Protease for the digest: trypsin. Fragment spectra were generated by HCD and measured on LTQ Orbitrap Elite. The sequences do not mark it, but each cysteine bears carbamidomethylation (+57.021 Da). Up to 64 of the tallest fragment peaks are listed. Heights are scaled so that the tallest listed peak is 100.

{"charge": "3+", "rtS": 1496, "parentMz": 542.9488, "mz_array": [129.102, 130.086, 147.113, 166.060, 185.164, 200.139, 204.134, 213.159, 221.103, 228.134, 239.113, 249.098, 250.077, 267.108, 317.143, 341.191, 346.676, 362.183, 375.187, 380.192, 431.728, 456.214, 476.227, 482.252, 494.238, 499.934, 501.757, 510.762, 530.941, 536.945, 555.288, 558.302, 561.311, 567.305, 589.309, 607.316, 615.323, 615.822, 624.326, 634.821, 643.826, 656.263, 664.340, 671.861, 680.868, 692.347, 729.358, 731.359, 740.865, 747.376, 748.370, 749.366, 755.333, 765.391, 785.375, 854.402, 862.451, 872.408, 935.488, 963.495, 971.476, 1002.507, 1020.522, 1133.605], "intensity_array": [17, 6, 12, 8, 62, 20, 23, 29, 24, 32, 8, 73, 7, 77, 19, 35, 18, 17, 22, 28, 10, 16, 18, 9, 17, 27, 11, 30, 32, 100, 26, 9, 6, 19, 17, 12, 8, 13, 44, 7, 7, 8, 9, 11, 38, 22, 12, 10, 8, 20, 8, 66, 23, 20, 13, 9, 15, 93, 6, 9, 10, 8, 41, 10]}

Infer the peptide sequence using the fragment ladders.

At charge 3+, a precursor m/z of 542.9488 gives a neutral mass of 1625.825 Da.

y ladder (C-terminus first), start = water + proton (19.018):
y1 147.113: +128.095 = K
y2 204.134: +57.021 = G
y3 341.191: +137.057 = H
y4 456.214: +115.023 = D
y5 555.288: +99.074 = V
y6 692.347: +137.059 = H
y7 749.366: +57.019 = G
y8 862.451: +113.085 = L/I
y9 963.495: +101.044 = T
y10 1020.522: +57.027 = G
y11 1133.605: +113.083 = L/I
MH+ exceeds the last y ion by 493.23, corresponding to residues left unassigned

The b ions, taken from the N-terminus, build up from a proton (1.007):
b2 267.108: +266.101 = a gap, perhaps E + H
b3 380.192: +113.084 = L/I
b4 494.238: +114.046 = N
b5 607.316: +113.078 = L/I
b6 664.340: +57.024 = G
b7 765.391: +101.051 = T
b9 935.488: +170.097 = a gap, perhaps A + V, or G + L/I

From these steps alone: <gap 266.101>LNLGTLGHVDHGK. L stands for leucine or isoleucine, which have the same mass.

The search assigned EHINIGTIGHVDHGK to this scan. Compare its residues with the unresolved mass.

EH weighs 266.102, for the gap of 266.101.
The whole peptide comes to 1625.827 Da, against 1625.825 measured.

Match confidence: high
Fragment matches: parent-H2O(3+) 536.945, b_2 267.108, b_2-H2O 249.098, y_7 749.366, y_12(2+) 624.326, y_10 1020.522, y_13(2+) 680.868, y_3 341.191, int IN 228.134, y_10(2+) 510.762, b_3 380.192, y_14(3+) 499.934, y_5 555.288, y_2 204.134, y_6 692.347, y_7(2+) 375.187, int IN-CO 200.139, b_7-H2O 747.376, b_7 765.391, y_11(2+) 567.305, b_4-H2O 476.227, y_6(2+) 346.676, b_4 494.238, b_5-H2O 589.309, y_1-H2O 129.102, b_3-H2O 362.183, y_4 456.214, y_8 862.451, y_12-NH3(2+) 615.822, b_5 607.316, y_1 147.113, y_13-H2O(2+) 671.861, y_10-H2O(2+) 501.757, y_7-H2O 731.359, y_11 1133.605, y_8(2+) 431.728, y_9 963.495, b_6 664.340, y_11-H2O(2+) 558.302, y_9(2+) 482.252, b_7-NH3 748.370, y_10-H2O 1002.507, y_12-H2O(2+) 615.323, b_14(2+) 740.865, a_2 239.113, b_12-H2O(2+) 634.821, b_12(2+) 643.826, y_1-NH3 130.086, b_9 935.488